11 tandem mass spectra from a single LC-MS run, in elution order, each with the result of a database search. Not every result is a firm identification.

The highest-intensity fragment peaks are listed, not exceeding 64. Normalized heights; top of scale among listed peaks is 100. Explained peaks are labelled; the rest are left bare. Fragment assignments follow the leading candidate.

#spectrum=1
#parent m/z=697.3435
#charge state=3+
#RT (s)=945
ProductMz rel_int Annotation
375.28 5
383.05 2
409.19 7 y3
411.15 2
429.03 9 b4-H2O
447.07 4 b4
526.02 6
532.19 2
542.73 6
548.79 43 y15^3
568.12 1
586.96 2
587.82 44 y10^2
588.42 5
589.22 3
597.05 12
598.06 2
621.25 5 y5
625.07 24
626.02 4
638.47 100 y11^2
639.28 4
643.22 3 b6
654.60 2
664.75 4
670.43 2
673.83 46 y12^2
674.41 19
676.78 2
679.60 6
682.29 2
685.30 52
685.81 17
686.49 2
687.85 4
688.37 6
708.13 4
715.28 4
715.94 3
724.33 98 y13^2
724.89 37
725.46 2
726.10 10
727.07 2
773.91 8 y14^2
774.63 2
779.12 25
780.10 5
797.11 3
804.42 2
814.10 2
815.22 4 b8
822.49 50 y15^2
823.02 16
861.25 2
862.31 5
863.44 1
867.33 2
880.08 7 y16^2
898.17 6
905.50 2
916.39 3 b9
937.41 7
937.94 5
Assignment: ESDDPVTATPSQLKPDHPR
Assignment confidence: 99%
Bond coverage: 9 of 18

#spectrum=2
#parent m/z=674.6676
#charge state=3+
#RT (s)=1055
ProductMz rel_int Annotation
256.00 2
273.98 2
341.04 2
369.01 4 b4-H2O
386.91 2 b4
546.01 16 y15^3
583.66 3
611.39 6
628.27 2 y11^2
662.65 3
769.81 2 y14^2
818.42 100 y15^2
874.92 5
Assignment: DGTLPPADAGERPDQEVVR
Assignment confidence: 90%
Bond coverage: 3 of 18

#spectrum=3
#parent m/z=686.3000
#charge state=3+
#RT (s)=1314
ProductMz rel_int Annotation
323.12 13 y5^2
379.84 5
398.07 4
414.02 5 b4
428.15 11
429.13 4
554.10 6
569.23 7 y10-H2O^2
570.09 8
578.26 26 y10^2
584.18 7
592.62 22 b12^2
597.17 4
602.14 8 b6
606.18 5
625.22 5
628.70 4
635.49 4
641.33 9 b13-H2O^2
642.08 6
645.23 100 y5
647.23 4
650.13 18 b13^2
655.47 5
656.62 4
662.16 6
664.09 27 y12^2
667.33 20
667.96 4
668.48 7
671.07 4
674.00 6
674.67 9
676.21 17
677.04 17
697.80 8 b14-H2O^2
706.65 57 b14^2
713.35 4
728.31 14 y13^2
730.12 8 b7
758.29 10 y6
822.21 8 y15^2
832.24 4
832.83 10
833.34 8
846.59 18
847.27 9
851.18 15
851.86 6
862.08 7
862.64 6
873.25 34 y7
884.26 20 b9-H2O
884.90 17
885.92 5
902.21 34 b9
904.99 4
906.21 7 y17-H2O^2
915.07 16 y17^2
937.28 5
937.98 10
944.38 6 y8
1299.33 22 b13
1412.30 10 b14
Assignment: NIGEGMQGDPNADLPEDER
Assignment confidence: 99%
Bond coverage: 9 of 18

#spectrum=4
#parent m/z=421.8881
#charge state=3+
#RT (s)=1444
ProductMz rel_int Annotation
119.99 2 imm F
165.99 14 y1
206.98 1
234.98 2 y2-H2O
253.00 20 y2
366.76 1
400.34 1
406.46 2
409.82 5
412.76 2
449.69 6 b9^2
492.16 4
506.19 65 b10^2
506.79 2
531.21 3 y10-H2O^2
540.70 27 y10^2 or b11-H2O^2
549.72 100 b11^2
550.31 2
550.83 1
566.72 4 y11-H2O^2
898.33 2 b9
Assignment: IAGHPHADVISF
Assignment confidence: 90%
Bond coverage: 3 of 11

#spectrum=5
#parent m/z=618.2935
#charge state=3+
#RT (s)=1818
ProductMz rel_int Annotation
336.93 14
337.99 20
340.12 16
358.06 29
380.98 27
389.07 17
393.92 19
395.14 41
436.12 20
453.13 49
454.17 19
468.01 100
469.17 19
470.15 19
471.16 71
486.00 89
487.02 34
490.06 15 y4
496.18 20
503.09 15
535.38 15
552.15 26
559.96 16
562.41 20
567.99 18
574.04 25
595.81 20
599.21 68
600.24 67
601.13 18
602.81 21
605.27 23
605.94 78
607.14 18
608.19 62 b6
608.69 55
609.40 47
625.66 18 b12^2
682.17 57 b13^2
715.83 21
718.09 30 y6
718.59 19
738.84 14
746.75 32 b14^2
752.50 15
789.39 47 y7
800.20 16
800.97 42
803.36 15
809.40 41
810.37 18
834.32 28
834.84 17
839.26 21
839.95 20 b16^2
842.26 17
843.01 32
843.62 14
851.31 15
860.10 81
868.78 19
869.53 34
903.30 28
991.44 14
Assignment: HAGNLDIDEVADIEDAR
Assignment confidence: 55%

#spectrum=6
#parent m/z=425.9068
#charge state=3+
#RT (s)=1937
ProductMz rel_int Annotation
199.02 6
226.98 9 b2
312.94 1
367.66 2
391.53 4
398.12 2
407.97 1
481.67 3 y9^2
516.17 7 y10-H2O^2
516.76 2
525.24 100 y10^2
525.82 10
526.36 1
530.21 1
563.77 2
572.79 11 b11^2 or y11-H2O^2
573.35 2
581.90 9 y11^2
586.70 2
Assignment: ILSLDLTHGGHL
Assignment confidence: 90%
Bond coverage: 3 of 11

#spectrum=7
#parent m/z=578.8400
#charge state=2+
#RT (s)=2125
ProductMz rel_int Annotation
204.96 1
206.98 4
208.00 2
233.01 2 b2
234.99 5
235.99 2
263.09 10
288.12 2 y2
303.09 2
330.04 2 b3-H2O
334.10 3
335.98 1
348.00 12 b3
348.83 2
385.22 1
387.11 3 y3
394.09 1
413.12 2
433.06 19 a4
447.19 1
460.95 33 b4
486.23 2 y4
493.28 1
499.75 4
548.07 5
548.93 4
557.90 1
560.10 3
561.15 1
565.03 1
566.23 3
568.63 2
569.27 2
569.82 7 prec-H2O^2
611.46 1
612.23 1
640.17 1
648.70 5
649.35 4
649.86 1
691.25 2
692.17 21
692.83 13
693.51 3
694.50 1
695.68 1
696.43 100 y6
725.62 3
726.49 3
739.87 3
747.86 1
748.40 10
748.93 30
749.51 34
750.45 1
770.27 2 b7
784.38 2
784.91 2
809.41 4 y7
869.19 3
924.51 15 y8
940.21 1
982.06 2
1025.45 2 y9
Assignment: MTDIPIVVIR
Assignment confidence: 99%
Bond coverage: 7 of 9

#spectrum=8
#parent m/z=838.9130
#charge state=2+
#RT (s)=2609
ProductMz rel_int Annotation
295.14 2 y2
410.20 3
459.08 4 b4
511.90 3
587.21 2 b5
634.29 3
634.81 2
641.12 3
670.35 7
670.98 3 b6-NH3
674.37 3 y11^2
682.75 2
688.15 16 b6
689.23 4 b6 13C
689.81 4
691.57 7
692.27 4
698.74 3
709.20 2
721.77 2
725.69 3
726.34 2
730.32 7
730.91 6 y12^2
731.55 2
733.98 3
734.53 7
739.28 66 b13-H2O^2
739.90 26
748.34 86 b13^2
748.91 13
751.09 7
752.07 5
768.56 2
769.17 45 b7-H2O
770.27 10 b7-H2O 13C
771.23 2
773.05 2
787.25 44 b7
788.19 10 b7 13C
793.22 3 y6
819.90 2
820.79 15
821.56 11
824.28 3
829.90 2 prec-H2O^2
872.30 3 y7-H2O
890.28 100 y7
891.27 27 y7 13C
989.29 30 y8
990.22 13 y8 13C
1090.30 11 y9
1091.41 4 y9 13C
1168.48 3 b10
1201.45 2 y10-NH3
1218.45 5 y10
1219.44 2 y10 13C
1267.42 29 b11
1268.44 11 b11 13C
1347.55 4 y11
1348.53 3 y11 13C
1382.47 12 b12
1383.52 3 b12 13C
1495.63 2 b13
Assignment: DTIEQTVPHFVDLY
Assignment confidence: 99%
Bond coverage: 11 of 13

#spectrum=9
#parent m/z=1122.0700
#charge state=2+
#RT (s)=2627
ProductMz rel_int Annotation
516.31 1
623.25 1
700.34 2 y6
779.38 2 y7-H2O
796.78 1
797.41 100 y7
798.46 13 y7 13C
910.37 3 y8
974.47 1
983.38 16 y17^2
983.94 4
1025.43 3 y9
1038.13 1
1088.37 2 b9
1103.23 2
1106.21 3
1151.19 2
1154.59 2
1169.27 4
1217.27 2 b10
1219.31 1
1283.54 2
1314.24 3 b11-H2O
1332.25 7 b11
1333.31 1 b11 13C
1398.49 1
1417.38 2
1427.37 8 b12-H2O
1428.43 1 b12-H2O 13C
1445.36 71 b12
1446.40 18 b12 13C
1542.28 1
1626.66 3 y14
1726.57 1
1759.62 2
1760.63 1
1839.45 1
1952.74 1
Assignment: YLPEIDLDEEDIPPSLIDR as its M+1 isotope
Assignment confidence: 90%
Bond coverage: 7 of 18

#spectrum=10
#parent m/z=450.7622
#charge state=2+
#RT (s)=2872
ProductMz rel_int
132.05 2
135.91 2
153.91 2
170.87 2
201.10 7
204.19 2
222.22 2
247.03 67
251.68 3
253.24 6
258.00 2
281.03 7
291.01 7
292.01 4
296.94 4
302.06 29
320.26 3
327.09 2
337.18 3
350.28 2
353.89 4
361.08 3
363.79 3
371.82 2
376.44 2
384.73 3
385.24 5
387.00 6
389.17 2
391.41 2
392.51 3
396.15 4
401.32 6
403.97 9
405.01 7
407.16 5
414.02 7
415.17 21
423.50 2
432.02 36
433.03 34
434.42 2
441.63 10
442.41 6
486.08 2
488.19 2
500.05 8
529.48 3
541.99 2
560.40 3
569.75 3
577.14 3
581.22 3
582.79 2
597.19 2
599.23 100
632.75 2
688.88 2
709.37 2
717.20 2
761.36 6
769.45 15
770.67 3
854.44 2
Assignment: no peptide assigned

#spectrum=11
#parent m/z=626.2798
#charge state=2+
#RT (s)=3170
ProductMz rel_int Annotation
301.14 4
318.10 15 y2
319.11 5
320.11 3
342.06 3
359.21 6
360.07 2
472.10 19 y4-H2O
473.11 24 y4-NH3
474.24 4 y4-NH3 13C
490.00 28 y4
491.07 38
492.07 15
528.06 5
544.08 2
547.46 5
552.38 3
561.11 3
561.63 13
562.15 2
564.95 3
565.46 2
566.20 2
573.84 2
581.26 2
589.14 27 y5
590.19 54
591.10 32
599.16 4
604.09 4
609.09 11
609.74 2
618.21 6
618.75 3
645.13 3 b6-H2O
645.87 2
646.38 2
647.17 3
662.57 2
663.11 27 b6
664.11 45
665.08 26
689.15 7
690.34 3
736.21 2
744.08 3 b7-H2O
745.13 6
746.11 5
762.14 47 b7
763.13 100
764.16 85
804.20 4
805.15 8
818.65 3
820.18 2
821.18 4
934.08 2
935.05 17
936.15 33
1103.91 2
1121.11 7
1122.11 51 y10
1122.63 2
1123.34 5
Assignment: EGDFDVVGDWL
Assignment confidence: 40%

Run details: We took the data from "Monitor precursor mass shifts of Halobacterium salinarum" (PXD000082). Species listed for the study: Halobacterium salinarum and Homo sapiens. Experimental condition: strain: NRC-1; material: gas vesicle-depleted cell lysate; medium: complex Halobacterium medium with trace metals (CM+). Proteolysis was carried out with trypsin. Mass spectrometer LTQ Orbitrap, fragmentation CID. The fragment scans are low resolution (about ±0.5 m/z).